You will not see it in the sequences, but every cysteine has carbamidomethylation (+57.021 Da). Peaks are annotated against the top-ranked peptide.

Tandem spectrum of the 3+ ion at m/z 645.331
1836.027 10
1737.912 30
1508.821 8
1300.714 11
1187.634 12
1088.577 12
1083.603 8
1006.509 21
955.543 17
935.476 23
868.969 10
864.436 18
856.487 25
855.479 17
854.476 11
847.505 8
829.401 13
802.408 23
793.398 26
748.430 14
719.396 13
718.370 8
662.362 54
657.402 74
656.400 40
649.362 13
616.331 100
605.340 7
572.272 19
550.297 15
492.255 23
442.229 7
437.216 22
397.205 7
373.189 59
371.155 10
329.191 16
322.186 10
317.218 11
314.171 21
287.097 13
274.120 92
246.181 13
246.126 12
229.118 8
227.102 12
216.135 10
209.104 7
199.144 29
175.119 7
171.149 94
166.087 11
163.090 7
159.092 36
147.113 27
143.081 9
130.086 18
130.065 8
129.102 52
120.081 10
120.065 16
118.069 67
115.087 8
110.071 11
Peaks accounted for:
ion	m/z
y1	175.119
y3	329.191
y7 2+	397.205
y4	492.255
y5	605.340
y6	662.362
y7	793.398
b9	829.401
y8	864.436
y9	935.476
y10	1006.509
Call: LTGVTGGDQVAAAMGIYGPR (confidence 99%)
Molecular formula: C83H136N24O27S | Monoisotopic mass: 1932.9727 Da | Bonds covered: 10 of 19 | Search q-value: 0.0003 | Taxon: Brachypodium distachyon | Measured neutral mass: 1932.971 Da

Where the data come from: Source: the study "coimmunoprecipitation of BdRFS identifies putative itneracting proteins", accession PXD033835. Source species: Brachypodium distachyon. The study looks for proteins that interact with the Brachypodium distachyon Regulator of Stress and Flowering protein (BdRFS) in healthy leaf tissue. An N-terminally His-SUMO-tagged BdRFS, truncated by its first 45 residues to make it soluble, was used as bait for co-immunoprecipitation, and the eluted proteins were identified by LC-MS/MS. The sample: material: leaf; health: healthy; extract: co-immunoprecipitation eluate, in-gel trypsin digest. Enzyme used for proteolysis: trypsin. Mass spectrometer used: Q Exactive HF. The peak lists were processed by MaxQuant, which moves fragments of known charge to their 1+ m/z.